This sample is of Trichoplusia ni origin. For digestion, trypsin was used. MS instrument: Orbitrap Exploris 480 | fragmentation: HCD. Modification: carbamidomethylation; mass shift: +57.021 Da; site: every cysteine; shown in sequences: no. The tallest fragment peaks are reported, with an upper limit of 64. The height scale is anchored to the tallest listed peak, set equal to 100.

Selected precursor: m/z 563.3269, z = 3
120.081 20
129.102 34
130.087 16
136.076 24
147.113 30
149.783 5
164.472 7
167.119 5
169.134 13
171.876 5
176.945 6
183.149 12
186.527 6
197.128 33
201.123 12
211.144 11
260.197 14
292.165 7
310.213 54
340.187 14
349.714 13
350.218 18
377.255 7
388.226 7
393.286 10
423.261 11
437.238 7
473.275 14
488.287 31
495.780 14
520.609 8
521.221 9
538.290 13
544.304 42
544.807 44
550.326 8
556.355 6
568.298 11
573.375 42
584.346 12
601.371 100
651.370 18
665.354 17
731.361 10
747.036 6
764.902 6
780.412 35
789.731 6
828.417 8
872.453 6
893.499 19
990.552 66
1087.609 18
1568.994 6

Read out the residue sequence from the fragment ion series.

Neutral mass 1686.959 Da (precursor m/z 563.3269, 3+).

The y series is read from the C-terminus and starts from water plus a proton (19.018):
y1 147.113: +128.095 = K
y2 260.197: +113.084 = L/I
y3 423.261: +163.064 = Y
y4 538.290: +115.029 = D
y5 651.370: +113.080 = L/I
y6 780.412: +129.042 = E
y7 893.499: +113.087 = L/I
y8 990.552: +97.053 = P
y9 1087.609: +97.057 = P
From the end of the y ladder to the whole peptide (MH+): 600.36 = an unresolved gap

With a proton (1.007) as the starting point, the b ladder from the N-terminus reads:
b2 292.165: +291.158 = a gap that may be K + Y (this step gives no order)
b4 488.287: +196.122 = a gap that may be P + V (this step gives no order)
b5 601.371: +113.084 = L/I

Together the steps give [291.158][196.122]LPPLELDYLK, with each open stretch written as its mass. Leu and Ile weigh the same, so both are written L.

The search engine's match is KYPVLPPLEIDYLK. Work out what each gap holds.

- KY: calculated 291.158, observed 291.158
- PV: calculated 196.121, observed 196.122
Whole peptide: calculated 1686.960 Da, measured 1686.959.

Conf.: secure
Peak annotations: y1-H2O 129.102, y1-NH3 130.087, Imm-Y 136.076, y1 147.113, internal PV-CO 169.134, internal LP-CO 183.149, internal PV 197.128, internal LP 211.144, y2 260.197, b2 292.165, internal PVL 310.213, internal PLE 340.187, b6^2+ 349.714, y3 423.261, internal PPLE 437.238, internal YPVL 473.275, b4 488.287, y8^2+ 495.780, internal EIDY 521.221, y4 538.290, y9^2+ 544.304, y9^2+ M+1 544.807, internal PPLEI 550.326, internal PLEID 568.298, a5 573.375, b5-NH3 584.346, b5 601.371, y5 651.370, internal PPLEID 665.354, internal PLEIDY 731.361, y6 780.412, y7 893.499, y8 990.552, y9 1087.609